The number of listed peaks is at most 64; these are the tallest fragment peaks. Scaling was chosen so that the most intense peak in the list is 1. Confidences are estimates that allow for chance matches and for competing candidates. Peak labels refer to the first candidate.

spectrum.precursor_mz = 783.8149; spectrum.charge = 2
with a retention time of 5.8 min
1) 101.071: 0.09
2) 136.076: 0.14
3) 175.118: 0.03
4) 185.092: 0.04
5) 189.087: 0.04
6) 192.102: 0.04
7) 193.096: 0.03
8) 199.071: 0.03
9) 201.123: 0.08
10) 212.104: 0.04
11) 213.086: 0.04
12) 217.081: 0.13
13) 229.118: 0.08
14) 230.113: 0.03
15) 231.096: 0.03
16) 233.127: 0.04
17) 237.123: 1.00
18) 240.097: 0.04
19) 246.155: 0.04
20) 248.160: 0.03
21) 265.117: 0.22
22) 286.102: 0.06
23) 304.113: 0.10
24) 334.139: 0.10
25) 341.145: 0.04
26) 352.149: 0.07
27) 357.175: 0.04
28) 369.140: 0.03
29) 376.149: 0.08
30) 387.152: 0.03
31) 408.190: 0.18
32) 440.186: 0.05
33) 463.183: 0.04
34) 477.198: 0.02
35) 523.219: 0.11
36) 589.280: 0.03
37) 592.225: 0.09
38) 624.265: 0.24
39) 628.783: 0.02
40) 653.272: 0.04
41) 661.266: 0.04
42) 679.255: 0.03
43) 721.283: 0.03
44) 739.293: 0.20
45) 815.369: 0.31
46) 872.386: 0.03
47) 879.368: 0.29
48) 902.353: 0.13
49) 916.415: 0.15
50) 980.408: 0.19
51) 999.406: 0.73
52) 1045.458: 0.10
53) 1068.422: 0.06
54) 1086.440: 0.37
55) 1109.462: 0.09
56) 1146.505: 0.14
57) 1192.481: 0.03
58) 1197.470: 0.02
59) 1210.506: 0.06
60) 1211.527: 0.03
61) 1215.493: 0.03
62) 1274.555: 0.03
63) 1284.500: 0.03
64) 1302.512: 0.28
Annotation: 248.160 = y2 +TK, 408.190 = y3 +C[Carbamidomethyl], 523.219 = y4 +D, 624.265 = y5 +T, 739.293 = y6 +D, 902.353 = y7 +Y, 999.406 = y8 +P, 1086.440 = y9 +S, 1302.512 = y11 +SE, 265.117 = b2 +TY, 352.149 = b3 +S, 721.283 = y6-H2O, 1068.422 = y9-H2O, 1197.470 = y10-H2O, 1284.500 = y11-H2O, 334.139 = b3-H2O, 463.183 = b4-H2O, 237.123 = a2, 185.092 = internal SP, 189.087 = internal SE-CO, 199.071 = internal SE-H2O, 217.081 = internal SE, 286.102 = internal SES-H2O, 304.113 = internal SES, 376.149 = internal PYD, 477.198 = internal ESPY, 592.225 = internal PYDTD, 136.076 = imm. Y
Proposed peptide: TYSESPYDTDC[Carbamidomethyl]TK
How sure: 0.99
Competing matches: none in contention
Modifications: carbamidomethylation on C11
Molecular formula: C65H95N15O28S
Calculated monoisotopic mass: 1565.6192 Da
Share of listed intensity explained: 65%
Bond coverage: 10 of 12

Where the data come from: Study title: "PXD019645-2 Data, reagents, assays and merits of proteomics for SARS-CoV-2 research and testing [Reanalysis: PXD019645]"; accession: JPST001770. Digestion was done with trypsin. Source instrument: Orbitrap Fusion Lumos.